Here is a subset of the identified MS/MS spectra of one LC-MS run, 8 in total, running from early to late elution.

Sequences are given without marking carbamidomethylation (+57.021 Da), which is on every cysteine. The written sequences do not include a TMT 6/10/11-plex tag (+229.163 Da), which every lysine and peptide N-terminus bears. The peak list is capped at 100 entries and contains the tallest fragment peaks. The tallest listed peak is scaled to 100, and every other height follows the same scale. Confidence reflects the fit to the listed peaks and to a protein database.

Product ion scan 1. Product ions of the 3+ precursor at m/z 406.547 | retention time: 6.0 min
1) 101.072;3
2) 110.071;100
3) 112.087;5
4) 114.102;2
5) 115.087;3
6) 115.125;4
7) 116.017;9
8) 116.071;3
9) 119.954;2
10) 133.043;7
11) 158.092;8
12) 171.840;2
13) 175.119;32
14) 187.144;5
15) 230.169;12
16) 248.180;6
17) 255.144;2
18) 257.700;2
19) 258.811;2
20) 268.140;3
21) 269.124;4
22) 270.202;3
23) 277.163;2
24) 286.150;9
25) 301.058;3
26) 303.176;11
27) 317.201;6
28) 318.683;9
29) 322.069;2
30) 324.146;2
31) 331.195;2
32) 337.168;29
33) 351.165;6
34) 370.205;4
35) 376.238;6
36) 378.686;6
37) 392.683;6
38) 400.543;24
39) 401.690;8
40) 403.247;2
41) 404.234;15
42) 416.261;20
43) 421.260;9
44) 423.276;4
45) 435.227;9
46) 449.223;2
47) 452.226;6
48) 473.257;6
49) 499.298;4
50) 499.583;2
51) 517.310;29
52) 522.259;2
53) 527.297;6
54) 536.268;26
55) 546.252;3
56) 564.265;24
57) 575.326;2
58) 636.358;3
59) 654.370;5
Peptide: SSCHTIQR, almost certain, 99%
Chemical formula: C46[13C]4H85N16[15N]O16S
Theoretical neutral mass: 1216.6185 Da
Backbone bonds with an ion: 7 of 7
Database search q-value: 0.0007
Ions assigned: Imm-Q 101.072; Imm-H 110.071; Imm-R-NH3 112.087; Imm-C(cam) 133.043; y1-NH3+ 158.092; y1+ 175.119; tag ion 230.169; y2-NH3+ 286.150; y2+ 303.176; b1+ 317.201; y5-H2O++ 318.683; b4++ 351.165; a2+ 376.238; b5-H2O++ 392.683; precursor-H2O+++ 400.543; b5++ 401.690; b2+ 404.234; y3+ 416.261; b6-H2O++ 449.223; y4-H2O+ 499.298; y4+ 517.310; b7++ 522.259; a3+ 536.268; b3-H2O+ 546.252; b3+ 564.265; y5-H2O+ 636.358; y5+ 654.370

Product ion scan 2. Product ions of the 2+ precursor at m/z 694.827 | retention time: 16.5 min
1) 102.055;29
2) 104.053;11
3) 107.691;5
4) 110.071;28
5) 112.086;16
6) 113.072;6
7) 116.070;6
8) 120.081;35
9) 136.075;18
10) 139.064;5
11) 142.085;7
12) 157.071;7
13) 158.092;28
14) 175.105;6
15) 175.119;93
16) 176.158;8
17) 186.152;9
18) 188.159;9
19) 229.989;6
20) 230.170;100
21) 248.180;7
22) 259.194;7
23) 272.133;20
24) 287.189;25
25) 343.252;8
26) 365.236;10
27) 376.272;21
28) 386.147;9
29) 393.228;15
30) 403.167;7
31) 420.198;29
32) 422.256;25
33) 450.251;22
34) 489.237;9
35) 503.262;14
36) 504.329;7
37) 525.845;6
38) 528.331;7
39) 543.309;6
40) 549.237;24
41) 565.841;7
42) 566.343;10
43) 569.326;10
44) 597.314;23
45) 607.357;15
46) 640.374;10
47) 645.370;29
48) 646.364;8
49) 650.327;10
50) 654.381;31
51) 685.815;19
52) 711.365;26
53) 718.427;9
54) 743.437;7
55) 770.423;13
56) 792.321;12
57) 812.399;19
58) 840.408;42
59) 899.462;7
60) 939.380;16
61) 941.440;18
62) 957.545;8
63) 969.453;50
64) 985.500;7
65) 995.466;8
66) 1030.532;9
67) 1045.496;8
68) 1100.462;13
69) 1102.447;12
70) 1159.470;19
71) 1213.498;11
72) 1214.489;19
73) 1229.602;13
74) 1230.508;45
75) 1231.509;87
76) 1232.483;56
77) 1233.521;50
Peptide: GYFNEEMNR, almost certain, 99%
Chemical formula: C57[13C]4H90N15[15N]O19S
Theoretical neutral mass: 1387.6393 Da
Backbone bonds with an ion: 8 of 8
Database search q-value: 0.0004
Ions assigned: Imm-E 102.055; Imm-M 104.053; Imm-R-NH3 112.086; Imm-F 120.081; Imm-Y 136.075; y1-NH3+ 158.092; y1+ 175.119; tag ion 230.170; a1+ 259.194; y2-NH3+ 272.133; b1+ 287.189; y3-NH3+ 403.167; y3+ 420.198; a2+ 422.256; b2+ 450.251; y4+ 549.237; a3+ 569.326; b3+ 597.314; precursor-H2O++ 685.815; b4+ 711.365; y6+ 792.321; b5+ 840.408; y7+ 939.380; b6+ 969.453; b7+ 1100.462; y8+ 1102.447

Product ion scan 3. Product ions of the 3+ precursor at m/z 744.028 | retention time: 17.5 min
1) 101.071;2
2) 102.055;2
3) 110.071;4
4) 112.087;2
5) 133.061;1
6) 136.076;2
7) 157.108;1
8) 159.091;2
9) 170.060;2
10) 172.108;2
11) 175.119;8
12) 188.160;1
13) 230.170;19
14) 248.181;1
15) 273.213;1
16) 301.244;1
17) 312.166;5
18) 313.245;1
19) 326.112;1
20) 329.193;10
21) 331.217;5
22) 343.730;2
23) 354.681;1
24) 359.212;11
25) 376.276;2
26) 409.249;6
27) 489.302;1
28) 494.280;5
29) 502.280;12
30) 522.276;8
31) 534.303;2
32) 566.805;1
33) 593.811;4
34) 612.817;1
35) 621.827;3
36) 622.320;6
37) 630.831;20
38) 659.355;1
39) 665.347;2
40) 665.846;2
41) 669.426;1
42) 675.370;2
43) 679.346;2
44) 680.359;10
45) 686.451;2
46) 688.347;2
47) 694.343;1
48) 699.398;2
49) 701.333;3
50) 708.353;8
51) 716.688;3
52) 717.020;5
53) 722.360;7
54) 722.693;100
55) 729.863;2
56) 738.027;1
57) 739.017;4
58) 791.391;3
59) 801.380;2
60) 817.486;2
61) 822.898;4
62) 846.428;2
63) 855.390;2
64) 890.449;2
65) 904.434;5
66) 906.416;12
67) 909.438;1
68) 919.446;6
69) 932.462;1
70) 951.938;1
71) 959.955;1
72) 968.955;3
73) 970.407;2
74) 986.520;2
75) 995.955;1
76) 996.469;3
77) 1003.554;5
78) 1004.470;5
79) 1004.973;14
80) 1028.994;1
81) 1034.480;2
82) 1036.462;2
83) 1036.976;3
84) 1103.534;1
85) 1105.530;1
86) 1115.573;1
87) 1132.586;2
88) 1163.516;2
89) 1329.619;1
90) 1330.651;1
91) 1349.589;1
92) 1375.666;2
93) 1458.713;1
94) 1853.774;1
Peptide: EYWM[Oxidation]DQEGEMKPGR, almost certain, 99%
Chemical formula: C91[13C]8H150N22[15N]2O30S2
Theoretical neutral mass: 2229.0600 Da
Backbone bonds with an ion: 11 of 13
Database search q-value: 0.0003
Ions assigned: Imm-Q 101.071; Imm-E 102.055; Imm-R-NH3 112.087; Imm-Y 136.076; y1-H2O+ 157.108; Imm-W 159.091; y1+ 175.119; tag ion 230.170; y3-NH3+ 312.166; y3+ 329.193; a1+ 331.217; y4++ 343.730; b1+ 359.212; y5++ 409.249; a2+ 494.280; y7++ 502.280; b2+ 522.276; y8++ 566.805; y9-H2O++ 621.827; y9-NH3++ 622.320; y9++ 630.831; y4-NH3+ 669.426; int GEMK 675.370; y10-H2O++ 679.346; a3+ 680.359; y4+ 686.451; y10++ 688.347; b3+ 708.353; precursor-CH4SO+++ 722.693; precursor-H2O+++ 738.027; b4-CH4SO+ 791.391; y5+ 817.486; b4+ 855.390; b5-CH4SO+ 906.416; b5+ 970.407; y7-NH3+ 986.520; y7+ 1003.554; b6-CH4SO+ 1034.480; y8-NH3+ 1115.573; y8+ 1132.586; b7-CH4SO+ 1163.516; b9-CH4SO+ 1349.589; y11-CH4SO+ 1458.713

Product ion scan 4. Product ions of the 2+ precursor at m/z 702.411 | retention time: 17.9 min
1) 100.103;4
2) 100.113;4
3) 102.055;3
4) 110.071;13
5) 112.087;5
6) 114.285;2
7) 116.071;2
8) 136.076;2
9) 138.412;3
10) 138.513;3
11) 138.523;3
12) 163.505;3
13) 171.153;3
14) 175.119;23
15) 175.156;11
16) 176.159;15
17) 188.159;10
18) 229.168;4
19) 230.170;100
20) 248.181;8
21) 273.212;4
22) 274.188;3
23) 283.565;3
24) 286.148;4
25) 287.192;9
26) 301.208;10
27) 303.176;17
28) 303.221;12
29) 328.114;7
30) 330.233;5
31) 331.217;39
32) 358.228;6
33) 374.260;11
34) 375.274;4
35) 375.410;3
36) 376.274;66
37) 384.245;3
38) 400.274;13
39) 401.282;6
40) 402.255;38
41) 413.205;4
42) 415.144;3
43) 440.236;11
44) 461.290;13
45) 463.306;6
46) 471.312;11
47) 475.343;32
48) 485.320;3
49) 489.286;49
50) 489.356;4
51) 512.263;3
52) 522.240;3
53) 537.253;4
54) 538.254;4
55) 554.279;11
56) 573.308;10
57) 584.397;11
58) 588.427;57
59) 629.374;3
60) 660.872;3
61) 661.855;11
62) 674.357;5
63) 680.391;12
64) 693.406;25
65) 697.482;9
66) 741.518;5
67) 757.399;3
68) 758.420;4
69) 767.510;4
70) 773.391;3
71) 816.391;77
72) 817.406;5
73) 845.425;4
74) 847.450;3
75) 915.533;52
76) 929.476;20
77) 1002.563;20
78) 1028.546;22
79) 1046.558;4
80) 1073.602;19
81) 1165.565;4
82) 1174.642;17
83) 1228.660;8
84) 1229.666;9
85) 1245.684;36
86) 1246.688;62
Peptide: TASPDDIVK, almost certain, 99%
Chemical formula: C56[13C]8H108N12[15N]2O20
Theoretical neutral mass: 1402.8073 Da
Backbone bonds with an ion: 6 of 8
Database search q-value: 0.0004
Ions assigned: tag ion 230.170; a1+ 303.221; int PDD 328.114; b1+ 331.217; a2+ 374.260; y1+ 376.274; b2-H2O+ 384.245; b2+ 402.255; int SPDD 415.144; a3+ 461.290; y2+ 475.343; b3+ 489.286; y3+ 588.427; precursor-H2O++ 693.406; b6+ 816.391; y6+ 915.533; b7+ 929.476; y7+ 1002.563; b8+ 1028.546; y8+ 1073.602

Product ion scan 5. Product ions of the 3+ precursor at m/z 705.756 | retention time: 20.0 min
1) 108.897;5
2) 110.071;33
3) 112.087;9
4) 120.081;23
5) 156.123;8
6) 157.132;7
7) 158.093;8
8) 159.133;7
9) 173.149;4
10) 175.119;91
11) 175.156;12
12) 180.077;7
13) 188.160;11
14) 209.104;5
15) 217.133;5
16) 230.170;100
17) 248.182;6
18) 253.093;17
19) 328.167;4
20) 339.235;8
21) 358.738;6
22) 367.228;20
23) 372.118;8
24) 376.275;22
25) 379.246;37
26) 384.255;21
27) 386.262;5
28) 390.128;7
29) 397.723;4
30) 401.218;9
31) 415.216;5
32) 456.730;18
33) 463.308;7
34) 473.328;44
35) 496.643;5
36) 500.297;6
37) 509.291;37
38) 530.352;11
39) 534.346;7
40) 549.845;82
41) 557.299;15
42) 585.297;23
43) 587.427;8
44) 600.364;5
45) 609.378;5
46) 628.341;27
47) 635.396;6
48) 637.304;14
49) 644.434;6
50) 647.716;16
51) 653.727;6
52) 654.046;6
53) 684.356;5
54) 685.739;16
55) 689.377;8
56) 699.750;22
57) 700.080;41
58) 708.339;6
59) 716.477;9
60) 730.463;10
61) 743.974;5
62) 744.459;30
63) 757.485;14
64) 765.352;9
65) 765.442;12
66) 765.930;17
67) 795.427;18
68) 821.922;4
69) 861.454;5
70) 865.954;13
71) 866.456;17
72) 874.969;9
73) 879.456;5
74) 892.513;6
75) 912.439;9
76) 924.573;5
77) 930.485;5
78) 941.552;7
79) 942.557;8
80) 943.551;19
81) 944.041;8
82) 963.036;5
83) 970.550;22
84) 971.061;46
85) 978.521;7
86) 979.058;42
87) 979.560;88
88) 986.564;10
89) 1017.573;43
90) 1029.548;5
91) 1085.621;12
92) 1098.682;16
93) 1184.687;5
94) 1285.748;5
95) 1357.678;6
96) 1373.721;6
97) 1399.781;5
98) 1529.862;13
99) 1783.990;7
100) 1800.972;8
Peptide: KEWDLKPIQDR, almost certain, 98%
Chemical formula: C88[13C]12H162N21[15N]3O25
Theoretical neutral mass: 2114.2457 Da
Backbone bonds with an ion: 5 of 10
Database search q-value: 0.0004
Ions assigned: Imm-R-NH3 112.087; y1-NH3+ 158.093; y1+ 175.119; tag ion 230.170; b2++ 358.738; b4++ 509.291; y7++ 549.845; b1+ 587.427; y5+ 628.341; precursor-H2O+++ 699.750; precursor-NH3+++ 700.080; b2+ 716.477; b6++ 744.459; b4+ 1017.573; y7+ 1098.682; y9+ 1399.781

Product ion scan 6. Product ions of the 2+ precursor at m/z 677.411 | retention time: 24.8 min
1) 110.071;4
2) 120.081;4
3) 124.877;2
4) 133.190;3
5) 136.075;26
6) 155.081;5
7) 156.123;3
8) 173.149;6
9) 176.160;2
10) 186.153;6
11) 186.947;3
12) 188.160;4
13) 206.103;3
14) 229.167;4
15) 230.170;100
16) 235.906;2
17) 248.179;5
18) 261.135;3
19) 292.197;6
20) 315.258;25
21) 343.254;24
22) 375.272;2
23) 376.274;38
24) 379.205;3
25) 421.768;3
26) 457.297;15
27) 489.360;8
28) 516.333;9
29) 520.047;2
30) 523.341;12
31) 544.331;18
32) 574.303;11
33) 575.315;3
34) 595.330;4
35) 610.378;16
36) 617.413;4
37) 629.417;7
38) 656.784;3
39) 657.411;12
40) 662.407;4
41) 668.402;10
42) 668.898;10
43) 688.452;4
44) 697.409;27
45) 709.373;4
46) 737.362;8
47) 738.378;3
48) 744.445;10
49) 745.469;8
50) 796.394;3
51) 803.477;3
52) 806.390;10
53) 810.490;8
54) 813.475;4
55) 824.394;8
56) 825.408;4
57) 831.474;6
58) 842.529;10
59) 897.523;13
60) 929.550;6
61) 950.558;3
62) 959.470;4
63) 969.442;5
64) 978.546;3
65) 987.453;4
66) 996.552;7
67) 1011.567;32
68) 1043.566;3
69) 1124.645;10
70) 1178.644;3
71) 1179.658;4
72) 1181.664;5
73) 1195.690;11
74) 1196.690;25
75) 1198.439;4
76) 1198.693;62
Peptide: INSLSSFK, almost certain, 99%
Chemical formula: C56[13C]8H106N12[15N]2O17
Theoretical neutral mass: 1352.8069 Da
Backbone bonds with an ion: 7 of 7
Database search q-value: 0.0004
Ions assigned: Imm-F 120.081; tag ion 230.170; a1+ 315.258; b1+ 343.254; y1+ 376.274; b2+ 457.297; a3+ 516.333; y2+ 523.341; b3+ 544.331; y3+ 610.378; a4+ 629.417; b4+ 657.411; precursor-H2O++ 668.402; precursor-NH3++ 668.898; y4+ 697.409; b5+ 744.445; a6+ 803.477; y5+ 810.490; b6-H2O+ 813.475; b6+ 831.474; y6+ 897.523; b7+ 978.546; y7+ 1011.567

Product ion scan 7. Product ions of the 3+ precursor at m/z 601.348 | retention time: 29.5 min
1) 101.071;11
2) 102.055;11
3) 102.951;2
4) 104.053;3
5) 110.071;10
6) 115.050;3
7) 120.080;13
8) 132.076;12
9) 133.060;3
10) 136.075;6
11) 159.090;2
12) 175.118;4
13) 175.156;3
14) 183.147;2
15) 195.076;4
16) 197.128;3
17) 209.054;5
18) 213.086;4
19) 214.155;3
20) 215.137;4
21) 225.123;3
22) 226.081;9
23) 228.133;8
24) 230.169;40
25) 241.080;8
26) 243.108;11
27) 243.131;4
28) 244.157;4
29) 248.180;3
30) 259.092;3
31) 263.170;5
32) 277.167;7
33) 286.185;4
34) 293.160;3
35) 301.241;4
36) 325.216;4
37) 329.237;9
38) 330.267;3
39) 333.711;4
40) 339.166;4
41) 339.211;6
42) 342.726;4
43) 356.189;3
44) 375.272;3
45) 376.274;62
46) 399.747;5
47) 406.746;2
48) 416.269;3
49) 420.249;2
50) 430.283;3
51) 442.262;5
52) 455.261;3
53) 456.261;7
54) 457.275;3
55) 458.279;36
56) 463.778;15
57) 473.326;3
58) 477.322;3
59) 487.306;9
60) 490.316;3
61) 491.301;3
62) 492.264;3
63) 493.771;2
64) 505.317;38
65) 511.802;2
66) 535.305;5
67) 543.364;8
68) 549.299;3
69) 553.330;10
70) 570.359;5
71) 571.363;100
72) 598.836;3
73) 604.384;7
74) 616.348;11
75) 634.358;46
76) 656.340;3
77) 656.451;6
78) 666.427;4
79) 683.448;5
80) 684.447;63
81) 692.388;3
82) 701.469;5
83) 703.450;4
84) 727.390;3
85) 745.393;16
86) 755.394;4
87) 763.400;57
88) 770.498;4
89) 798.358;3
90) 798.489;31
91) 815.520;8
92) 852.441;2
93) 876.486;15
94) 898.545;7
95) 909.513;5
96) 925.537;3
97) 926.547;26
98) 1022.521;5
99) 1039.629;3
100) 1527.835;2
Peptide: VELLNQLEEEK, almost certain, 99%
Chemical formula: C74[13C]8H138N16[15N]2O26
Theoretical neutral mass: 1801.0239 Da
Backbone bonds with an ion: 10 of 10
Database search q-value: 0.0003
Ions assigned: Imm-Q 101.071; Imm-E 102.055; int EL-CO 215.137; int EL-H2O 225.123; int LN 228.133; tag ion 230.169; int EE-H2O 241.080; int NQ 243.108; int EL 243.131; y2-H2O++ 244.157; int EE 259.092; a1+ 301.241; b1+ 329.237; int LNQ 356.189; y1+ 376.274; a2+ 430.283; b2+ 458.279; y2-H2O+ 487.306; y6-H2O++ 493.771; y2+ 505.317; a3+ 543.364; b3+ 571.363; y3-H2O+ 616.348; y3+ 634.358; a4+ 656.451; b4+ 684.447; y4-H2O+ 745.393; y4+ 763.400; a5+ 770.498; b5+ 798.489; y5+ 876.486; b6-NH3+ 909.513; b6+ 926.547; b7+ 1039.629

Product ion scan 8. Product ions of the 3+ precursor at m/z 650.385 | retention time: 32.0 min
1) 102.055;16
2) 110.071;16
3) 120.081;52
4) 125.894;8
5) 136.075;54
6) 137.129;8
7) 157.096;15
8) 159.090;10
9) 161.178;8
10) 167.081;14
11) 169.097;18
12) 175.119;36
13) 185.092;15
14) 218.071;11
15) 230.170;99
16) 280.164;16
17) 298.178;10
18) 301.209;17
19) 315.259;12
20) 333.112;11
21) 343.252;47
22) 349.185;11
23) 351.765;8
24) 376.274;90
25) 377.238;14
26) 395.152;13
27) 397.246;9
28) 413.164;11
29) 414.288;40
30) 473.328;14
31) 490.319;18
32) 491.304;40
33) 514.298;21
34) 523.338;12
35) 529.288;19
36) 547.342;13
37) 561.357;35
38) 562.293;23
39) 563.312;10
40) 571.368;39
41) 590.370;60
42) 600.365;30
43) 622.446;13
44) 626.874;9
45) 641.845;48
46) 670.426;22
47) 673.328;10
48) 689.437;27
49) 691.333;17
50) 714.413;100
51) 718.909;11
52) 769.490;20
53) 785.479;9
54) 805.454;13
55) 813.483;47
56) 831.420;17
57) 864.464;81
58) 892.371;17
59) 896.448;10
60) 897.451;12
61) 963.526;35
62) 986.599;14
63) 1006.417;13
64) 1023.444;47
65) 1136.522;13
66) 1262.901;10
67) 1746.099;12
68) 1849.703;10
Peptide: FLATSDVPSLVVDK, almost certain, 99%
Chemical formula: C84[13C]8H151N17[15N]2O26
Theoretical neutral mass: 1948.1287 Da
Backbone bonds with an ion: 9 of 13
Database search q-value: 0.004
Ions assigned: Imm-F 120.081; tag ion 230.170; y1+ 376.274; b1+ 377.238; int VPSL 397.246; b2+ 490.319; y2+ 491.304; b3+ 561.357; y3+ 590.370; y4+ 689.437; b6+ 864.464; b7+ 963.526; y7+ 986.599

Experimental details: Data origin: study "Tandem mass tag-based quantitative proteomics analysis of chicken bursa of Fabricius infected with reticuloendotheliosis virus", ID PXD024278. Source species: Gallus gallus. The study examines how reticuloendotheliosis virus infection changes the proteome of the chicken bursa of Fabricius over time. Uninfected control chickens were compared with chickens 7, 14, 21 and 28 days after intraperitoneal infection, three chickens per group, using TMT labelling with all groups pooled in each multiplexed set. Recorded for this sample: strain: specific-pathogen-free chicken; material: bursa of Fabricius; fraction: 5. Enzymatic digestion was performed using trypsin. MS2 spectra: HCD, acquired on Q Exactive Plus.